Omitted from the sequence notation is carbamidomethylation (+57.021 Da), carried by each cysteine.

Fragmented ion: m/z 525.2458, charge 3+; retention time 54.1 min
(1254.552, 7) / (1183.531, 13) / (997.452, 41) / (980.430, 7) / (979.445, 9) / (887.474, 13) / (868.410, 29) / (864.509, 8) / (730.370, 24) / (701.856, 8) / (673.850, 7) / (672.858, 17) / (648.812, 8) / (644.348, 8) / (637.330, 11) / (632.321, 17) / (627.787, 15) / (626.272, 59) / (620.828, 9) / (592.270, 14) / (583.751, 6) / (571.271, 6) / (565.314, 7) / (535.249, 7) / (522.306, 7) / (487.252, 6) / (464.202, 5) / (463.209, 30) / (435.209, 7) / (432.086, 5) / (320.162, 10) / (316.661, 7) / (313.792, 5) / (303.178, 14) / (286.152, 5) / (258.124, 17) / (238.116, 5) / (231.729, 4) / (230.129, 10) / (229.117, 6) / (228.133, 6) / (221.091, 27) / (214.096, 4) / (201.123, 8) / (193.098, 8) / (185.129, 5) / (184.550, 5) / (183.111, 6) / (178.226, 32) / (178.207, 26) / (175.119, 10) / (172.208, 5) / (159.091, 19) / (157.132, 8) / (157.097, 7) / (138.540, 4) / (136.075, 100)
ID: YGVAWEK(+114.04)YCQR (0.99)
Elemental formula: C70H100N20O20S
Theoretical neutral mass: 1572.7143 Da
Precursor error: +0.8 ppm
From protein: Delta(14)-sterol reductase LBR (LBR, Q14739)
Species: Homo sapiens
Identified fragments: Y immonium at 136.075; int GV at 157.097; W immonium at 159.091; y(1) at 175.119; a(2) at 193.098; b(2) at 221.091; int GVA at 228.133; int AW-28 at 230.129; int AW at 258.124; y(2)-17 at 286.152; y(2) at 303.178; b(3) at 320.162; y(3) at 463.209; int EK(+114.04)Y at 535.249; y(7)-17^2 at 583.751; y(7)^2 at 592.270; y(4) at 626.272; y(8)^2 at 627.787; y(5) at 868.410; y(6)-18 at 979.445; y(6)-17 at 980.430; y(6) at 997.452; y(7) at 1183.531

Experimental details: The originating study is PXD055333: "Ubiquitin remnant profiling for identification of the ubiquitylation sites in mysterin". Species: Homo sapiens. Sample conditions: strain: HEK293T; material: cells; genotype: mysterin RING finger and RZ finger mutant (H4014N/H4509A) overexpression; extract: K-ε-GG ubiquitin remnant peptide enrichment. The protease used was trypsin. Spectra from Orbitrap Fusion Lumos, fragmentation method HCD.